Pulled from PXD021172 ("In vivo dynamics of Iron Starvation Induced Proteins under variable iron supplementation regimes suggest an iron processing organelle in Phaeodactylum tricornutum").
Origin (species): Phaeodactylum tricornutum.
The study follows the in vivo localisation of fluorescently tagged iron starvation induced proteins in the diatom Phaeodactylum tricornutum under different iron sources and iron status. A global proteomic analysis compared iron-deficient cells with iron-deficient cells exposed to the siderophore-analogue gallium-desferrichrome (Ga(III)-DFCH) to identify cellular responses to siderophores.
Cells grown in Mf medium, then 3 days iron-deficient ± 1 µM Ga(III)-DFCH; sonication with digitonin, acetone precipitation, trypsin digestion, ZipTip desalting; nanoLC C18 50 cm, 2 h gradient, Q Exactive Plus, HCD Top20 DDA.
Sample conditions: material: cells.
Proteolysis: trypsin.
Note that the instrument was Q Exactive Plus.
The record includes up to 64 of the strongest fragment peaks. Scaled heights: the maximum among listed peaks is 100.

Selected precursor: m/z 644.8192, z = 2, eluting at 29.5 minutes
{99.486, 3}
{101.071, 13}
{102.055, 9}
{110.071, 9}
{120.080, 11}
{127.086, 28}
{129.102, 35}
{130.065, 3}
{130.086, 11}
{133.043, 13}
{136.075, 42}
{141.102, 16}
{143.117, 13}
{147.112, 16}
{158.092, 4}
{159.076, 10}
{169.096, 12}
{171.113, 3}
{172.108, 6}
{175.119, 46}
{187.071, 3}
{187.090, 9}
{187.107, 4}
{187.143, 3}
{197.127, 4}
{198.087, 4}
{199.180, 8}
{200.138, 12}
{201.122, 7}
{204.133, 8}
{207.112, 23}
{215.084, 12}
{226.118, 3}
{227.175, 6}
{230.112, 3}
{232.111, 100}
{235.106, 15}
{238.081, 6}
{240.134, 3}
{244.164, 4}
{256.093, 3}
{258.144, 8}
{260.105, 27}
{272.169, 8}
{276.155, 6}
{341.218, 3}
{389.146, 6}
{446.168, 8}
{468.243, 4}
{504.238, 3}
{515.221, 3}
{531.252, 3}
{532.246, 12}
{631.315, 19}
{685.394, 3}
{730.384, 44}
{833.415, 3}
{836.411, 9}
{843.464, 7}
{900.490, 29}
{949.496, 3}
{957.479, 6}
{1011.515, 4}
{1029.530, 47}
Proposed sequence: C[Carbamidomethyl]VEGIVVNQDR
Conf.: 99%
Mods: carbamidomethylation on C1
Elemental formula: C52H89N17O19S
Theoretical neutral mass: 1287.6241 Da
Mass error: -0.2 ppm
Share of listed intensity explained: 52%
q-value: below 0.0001
Source protein: fumarate hydratase (Fum, B7G0H8)
Species: Phaeodactylum tricornutum
Precursor neutral mass: 1287.624 Da
Order not fixed by the main ion series: C1-V2, N8-D10
Peak annotations:
101.071  Imm-Q
102.055  Imm-E
133.043  a1
143.117  internal-GI-CO
158.092  y1-NH3
159.076  internal-EG-CO
171.113  internal-GI
175.119  y1
187.071  internal-EG
232.111  a2
260.105  b2
389.146  b3
446.168  b4
515.221  y4-NH3
532.246  y4
631.315  y5
730.384  y6
843.464  y7
900.490  y8
1011.515  y9-H2O
1029.530  y9